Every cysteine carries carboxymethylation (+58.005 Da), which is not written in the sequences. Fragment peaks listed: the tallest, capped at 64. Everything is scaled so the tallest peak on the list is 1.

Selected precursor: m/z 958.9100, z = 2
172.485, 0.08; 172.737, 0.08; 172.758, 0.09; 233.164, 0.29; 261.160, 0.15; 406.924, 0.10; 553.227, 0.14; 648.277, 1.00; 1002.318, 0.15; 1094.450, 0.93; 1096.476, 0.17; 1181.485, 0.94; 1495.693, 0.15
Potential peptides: {"FLCTGGVSPYADPNTCR": "90%"}
Mods: only the fixed ones
Chemical formula: C81H121N21O29S2
Precursor mass error: -1.4 ppm
Share of listed intensity explained: 77%
Cleavages seen: 4 of 16
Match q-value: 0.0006
Source protein: Complement factor B (CFB, P00751)
Location: 680-696
Protein's organism: Homo sapiens
Stretches of unproven order: F1-L2, C3-V7, P9-D12, P13-R17
Matched peaks:
233.164 → a2
261.160 → b2
648.277 → y5
1094.450 → y9
1181.485 → y10

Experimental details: Sample source (organism): Homo sapiens. The study tests whether conditioned medium from human adipose-derived mesenchymal stromal cells promotes fibrosis resolution in vitro, and whether cytokine priming of the cells enhances this effect. The secreted proteome of resting and cytokine-primed stromal cell conditioned medium from four donors was profiled by label-free LC-MS/MS. Sample conditions: strain: adipose-derived mesenchymal stromal cells; material: conditioned medium; treatment: none (resting); extract: proteins retained on 3 kDa filter. Enzymatic digestion was performed using trypsin. Run on Orbitrap Fusion.